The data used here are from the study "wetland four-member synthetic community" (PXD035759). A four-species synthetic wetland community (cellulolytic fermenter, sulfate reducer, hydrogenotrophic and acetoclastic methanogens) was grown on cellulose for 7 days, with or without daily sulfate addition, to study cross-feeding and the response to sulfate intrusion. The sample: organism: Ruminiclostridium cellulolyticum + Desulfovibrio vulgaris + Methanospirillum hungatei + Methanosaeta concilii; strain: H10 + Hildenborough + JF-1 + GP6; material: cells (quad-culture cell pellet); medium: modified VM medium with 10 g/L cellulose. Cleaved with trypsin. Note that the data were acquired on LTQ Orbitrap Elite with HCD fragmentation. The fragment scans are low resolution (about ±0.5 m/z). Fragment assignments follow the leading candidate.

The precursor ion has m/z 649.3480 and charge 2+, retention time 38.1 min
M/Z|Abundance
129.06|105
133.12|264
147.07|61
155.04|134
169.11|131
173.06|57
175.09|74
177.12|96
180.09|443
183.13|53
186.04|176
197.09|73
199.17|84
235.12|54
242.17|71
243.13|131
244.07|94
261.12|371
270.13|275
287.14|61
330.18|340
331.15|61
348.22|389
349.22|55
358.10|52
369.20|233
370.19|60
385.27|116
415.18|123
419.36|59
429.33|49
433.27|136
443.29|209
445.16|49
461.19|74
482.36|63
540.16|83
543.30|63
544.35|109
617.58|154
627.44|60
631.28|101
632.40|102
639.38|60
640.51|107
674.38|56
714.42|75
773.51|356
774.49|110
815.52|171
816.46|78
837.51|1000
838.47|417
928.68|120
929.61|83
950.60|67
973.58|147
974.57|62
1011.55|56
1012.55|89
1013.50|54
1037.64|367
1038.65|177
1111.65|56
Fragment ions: y1 147.07, y5 639.38, y7 837.51, y7 2+ 419.36, y8 950.60, y9 1037.64, b2 261.12, b3 348.22, b4 461.19, y1-H2O 129.06, b2-H2O 243.13, b3-H2O 330.18, b4-H2O 443.29, a4 433.27, y4 or b5-H2O 540.16, p-H2O 2+ 640.51, y7 13C 838.47, y9 13C 1038.65
Assignment: IM(ox)SIPTVM(ox)VFK
Estimated confidence: almost certain
Runners-up: none in contention
Modifications: oxidation on M2 and oxidation on M8; Formula: C59H100N12O16S2; Monoisotopic mass: 1296.6822 Da; Matched intensity: 45%; Backbone bonds with an ion: 5 of 10; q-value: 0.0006; Protein match: Thioredoxin (Ccel_2211, B8I4P9); Observed mass: 1296.681 Da